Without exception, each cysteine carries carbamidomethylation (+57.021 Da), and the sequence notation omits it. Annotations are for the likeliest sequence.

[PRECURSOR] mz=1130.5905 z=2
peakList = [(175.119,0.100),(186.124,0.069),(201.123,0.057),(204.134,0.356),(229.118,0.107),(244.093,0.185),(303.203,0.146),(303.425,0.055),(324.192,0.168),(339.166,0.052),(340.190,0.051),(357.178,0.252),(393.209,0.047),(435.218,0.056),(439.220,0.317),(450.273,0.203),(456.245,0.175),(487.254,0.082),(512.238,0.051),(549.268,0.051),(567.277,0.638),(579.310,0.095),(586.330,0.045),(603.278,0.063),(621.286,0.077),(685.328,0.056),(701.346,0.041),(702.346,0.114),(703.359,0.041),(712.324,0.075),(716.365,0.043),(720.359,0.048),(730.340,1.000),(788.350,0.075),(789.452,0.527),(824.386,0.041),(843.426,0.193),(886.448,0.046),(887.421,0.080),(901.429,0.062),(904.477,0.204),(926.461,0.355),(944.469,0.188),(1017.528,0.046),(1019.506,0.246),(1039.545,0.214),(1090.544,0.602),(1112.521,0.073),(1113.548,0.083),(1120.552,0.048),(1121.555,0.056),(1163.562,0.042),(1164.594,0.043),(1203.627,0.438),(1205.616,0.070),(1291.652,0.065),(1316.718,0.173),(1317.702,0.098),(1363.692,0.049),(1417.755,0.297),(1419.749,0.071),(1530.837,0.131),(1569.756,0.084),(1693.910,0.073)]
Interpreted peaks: y(2)+ (204.134) | y(3)+ (303.203) | y(4)+ (450.273) | y(5)+ (579.310) | y(7)+ (789.452) | y(8)+ (904.477) | y(9)+ (1019.506) | y(10)+ (1090.544) | y(11)+ (1203.627) | y(12)+ (1316.718) | y(13)+ (1417.755) | y(14)+ (1530.837) | y(15)+ (1693.910) | b(3)+ (324.192) | b(4)+ (439.220) | b(5)+ (567.277) | b(6)+ (730.340) | b(7)+ (843.426) | b(8)+ (944.469) | y(2)-H2O+ (186.124) | b(5)-H2O+ (549.268) | b(6)-H2O+ (712.324) | b(8)-H2O+ (926.461) | b(9)-H2O+ (1039.545) | a(6)+ (702.346) | internal LD-CO (201.123) | internal LD (229.118) | internal DQ (244.093) | internal LDQ (357.178) | internal VLDQ (456.245) | internal PLEF (487.254)
Leading candidate: (pyro)-QVLDQYLTLLADDPLEFVGK (0.99)
PTMs: cyclisation to pyroglutamate on the N-terminus | Formula: C105H162N22O33 | Calculated monoisotopic mass: 2259.1675 Da | Bonds covered: 15 of 19 | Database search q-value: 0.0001 | Protein's organism: Homo sapiens | Observed mass: 2259.166 Da | Residues whose order the peaks leave open: Q1-L3, P14-L15, G19-K20

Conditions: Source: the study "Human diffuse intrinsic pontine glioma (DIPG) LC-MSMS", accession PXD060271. Species of origin: Homo sapiens. Sample details: material: cells; extract: anti-Flag immunoprecipitation. Digestion enzyme: trypsin. The mass spectrometer used was Q Exactive HF, with HCD as the fragmentation method.